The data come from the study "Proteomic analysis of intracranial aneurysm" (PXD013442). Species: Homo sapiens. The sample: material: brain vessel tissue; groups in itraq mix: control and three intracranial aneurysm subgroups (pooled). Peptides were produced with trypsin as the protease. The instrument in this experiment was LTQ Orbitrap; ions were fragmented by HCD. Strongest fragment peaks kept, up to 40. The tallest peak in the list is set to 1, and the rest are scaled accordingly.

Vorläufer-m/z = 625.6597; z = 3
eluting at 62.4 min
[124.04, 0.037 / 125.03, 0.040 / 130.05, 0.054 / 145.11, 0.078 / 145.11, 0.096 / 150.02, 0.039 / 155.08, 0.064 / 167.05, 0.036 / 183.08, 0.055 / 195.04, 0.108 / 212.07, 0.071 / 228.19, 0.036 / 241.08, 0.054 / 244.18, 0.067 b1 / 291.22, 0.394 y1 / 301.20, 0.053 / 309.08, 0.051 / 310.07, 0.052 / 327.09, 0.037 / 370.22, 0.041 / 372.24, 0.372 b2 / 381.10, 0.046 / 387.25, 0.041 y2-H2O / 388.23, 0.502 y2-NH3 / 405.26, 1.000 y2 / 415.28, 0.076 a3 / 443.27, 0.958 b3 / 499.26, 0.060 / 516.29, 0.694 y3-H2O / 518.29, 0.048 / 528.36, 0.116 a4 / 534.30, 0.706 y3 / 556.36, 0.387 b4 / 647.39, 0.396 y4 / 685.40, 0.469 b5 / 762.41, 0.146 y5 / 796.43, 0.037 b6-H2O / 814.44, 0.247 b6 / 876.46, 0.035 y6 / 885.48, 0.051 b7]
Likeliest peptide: (itraq4)-VQALEEANNDLENK(itraq4) (high)
Modified residues: an iTRAQ 4-plex tag on the N-terminus and an iTRAQ 4-plex tag on K14
Chemical formula: C73[13C]6H131N21[15N]2O29
Monoisotopic mass: 1873.9625 Da
Precursor mass error: -2.8 ppm
Share of listed intensity explained: 85%
Bonds covered: 13 of 13
Source protein: Keratin, type I cytoskeletal 9 (KRT9, P35527)
Residues: 171-184
Order taken from the database: none